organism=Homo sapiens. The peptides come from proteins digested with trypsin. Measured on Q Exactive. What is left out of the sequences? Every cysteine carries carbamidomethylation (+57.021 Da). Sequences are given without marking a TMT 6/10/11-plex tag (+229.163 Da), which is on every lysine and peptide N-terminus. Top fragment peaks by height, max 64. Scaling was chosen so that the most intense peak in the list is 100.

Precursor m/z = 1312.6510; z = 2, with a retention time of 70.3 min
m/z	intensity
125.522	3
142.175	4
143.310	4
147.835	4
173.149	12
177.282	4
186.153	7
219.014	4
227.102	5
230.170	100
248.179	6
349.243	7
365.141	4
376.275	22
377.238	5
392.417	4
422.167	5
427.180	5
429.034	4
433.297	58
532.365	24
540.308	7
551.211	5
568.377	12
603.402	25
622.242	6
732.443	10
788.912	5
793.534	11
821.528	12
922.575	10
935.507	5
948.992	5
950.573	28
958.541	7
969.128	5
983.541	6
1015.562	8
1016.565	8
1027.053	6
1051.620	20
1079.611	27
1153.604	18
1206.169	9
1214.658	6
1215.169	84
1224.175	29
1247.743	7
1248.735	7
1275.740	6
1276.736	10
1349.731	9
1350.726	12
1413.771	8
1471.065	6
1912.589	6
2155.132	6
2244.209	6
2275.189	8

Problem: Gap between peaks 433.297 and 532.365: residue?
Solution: The match is valine (V): gap 99.068, residue mass 99.068.

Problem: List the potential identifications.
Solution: FSKEEPVS[Phospho]S[Phospho]GPEEAVGK [confident]

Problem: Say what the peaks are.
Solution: intact tag at 230.170 | a1 at 349.243 | y1 at 376.275 | b1 at 377.238 | internal-PEEA at 427.180 | y2 at 433.297 | y3 at 532.365 | y4 at 603.402 | y5 at 732.443 | a3 at 793.534 | b3 at 821.528 | a4 at 922.575 | b4 at 950.573 | y7 at 958.541 | y8 at 1015.562 | y8 isotope at 1016.565 | a5 at 1051.620 | b5 at 1079.611 | a7 at 1247.743 | b7 at 1275.740 | b7 isotope at 1276.736